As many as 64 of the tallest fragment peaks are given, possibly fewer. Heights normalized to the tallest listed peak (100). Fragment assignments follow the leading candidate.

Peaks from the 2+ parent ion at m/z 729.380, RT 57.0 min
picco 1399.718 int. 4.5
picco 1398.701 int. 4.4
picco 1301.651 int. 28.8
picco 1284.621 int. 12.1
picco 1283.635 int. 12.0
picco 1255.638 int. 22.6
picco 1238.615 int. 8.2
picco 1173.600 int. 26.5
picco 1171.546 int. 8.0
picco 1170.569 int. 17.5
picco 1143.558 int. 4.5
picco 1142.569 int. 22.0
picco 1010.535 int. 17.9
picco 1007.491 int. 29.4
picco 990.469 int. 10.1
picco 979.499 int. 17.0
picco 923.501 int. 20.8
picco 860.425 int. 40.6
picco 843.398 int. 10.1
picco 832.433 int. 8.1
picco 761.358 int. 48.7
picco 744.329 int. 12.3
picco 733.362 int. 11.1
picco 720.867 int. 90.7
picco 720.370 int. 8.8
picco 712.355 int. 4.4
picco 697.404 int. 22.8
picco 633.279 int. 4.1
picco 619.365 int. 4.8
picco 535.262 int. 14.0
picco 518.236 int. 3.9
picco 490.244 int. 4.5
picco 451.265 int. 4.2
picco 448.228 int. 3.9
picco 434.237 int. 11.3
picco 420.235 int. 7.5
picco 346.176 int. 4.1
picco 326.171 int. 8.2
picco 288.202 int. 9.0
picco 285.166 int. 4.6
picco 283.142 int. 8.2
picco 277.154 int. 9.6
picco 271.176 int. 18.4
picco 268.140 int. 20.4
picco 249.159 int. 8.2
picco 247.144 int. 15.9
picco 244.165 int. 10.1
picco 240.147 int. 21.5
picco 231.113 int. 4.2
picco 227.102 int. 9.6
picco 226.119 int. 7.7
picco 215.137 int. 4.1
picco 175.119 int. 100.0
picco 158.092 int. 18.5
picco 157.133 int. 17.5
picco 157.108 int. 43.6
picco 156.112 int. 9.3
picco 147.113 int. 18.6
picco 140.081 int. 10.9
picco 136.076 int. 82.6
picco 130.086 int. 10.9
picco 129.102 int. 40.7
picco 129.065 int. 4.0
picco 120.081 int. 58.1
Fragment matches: imm(F) at 120.08 | imm(Y) at 136.08 | y1-H2O at 157.11 | y1-NH3 at 158.09 | y1 at 175.12 | internal PE at 227.10 | internal VF at 247.14 | internal YL-CO at 249.16 | b2-NH3 at 268.14 | y2-NH3 at 271.18 | internal YL at 277.15 | b2 at 285.17 | y2 at 288.20 | internal PEV at 326.17 | a3 at 420.24 | y3-NH3 at 434.24 | b3 at 448.23 | y3 at 451.27 | b4-NH3 at 518.24 | b4 at 535.26 | y5 at 697.40 | p-H2O(2+) at 720.37 | p-NH3(2+) at 720.87 | a6 at 733.36 | b6-NH3 at 744.33 | b6 at 761.36 | a7 at 832.43 | b7-NH3 at 843.40 | b7 at 860.43 | y7 at 923.50 | a8 at 979.50 | b8-NH3 at 990.47 | b8 at 1007.49 | y8 at 1010.54 | a9 at 1142.57 | b9 at 1170.57 | y9 at 1173.60 | b10 at 1283.64 | y10-NH3 at 1284.62 | y10 at 1301.65
Peptide matches:
1. RQYSPEVFYLR (0.99)
Mods: none; Molecular formula: C68H100N18O18; Calculated mass: 1456.7463 Da; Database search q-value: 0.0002; Source protein: Oxidoreductase, NAD-binding (TDE_0408, Q73QN5); Protein positions: 8-18; Organism: Treponema denticola; Order taken from the database: P5-E6

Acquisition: The sample comes from Treponema denticola ATCC 35405. The proteins had been digested by trypsin. These spectra were measured on Q Exactive.